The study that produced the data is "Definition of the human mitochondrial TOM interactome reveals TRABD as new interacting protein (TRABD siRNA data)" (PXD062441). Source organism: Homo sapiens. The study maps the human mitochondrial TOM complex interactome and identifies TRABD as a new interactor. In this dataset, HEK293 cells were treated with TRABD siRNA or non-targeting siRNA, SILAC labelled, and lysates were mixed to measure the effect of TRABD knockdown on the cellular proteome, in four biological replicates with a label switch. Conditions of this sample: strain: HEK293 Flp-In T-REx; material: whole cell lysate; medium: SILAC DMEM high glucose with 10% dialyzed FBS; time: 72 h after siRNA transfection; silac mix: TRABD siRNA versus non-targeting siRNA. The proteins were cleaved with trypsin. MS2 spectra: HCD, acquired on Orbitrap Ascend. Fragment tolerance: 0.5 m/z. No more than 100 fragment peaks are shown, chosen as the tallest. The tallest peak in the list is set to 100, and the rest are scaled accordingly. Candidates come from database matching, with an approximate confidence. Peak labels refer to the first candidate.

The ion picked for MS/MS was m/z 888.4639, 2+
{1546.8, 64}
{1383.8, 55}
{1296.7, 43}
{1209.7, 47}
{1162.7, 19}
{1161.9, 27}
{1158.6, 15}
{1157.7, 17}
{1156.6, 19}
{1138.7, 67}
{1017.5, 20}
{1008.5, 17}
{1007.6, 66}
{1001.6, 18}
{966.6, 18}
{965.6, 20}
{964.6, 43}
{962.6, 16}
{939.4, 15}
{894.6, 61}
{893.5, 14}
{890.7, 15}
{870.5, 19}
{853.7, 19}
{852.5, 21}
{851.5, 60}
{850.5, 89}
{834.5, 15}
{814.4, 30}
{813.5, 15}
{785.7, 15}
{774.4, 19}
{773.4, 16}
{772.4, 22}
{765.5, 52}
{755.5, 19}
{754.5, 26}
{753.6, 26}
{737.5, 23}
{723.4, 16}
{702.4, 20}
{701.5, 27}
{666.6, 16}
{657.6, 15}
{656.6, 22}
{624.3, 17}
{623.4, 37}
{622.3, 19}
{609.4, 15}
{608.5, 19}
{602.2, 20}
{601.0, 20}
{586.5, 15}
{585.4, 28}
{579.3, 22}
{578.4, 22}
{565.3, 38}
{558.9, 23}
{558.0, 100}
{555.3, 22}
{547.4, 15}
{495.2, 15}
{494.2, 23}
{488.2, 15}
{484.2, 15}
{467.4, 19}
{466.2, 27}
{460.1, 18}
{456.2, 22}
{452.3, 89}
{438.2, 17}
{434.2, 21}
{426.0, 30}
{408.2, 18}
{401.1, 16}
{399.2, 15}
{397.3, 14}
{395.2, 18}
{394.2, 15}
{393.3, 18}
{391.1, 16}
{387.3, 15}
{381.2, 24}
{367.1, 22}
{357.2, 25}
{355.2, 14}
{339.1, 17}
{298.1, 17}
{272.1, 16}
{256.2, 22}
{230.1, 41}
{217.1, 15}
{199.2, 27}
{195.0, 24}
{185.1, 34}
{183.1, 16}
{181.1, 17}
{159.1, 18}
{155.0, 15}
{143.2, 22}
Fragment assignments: 185.1: y(1), 298.1: y(2), 355.2: y(3), 452.3: y(4), 565.3: y(5), 765.5: y(7), 894.6: y(8), 1007.6: y(9), 1138.7: y(10), 1209.7: y(11), 1296.7: y(12), 1383.8: y(13), 1546.8: y(14), 230.1: b(2), 393.3: b(3), 547.4: y(5)-H2O, 1008.5: y(9) M+1
Matches: {"TQYSSAMLESLLPGIR(+10)": "secure, 99%"}
Elemental formula: C71[13C]6H128N16[15N]4O25S; Calculated monoisotopic mass: 1774.9163 Da; Mass error: -1.7 ppm; Cleavages seen: 13 of 15; Measured neutral mass: 1774.913 Da; Residues the ladder does not order: T1-Q2, S10-L11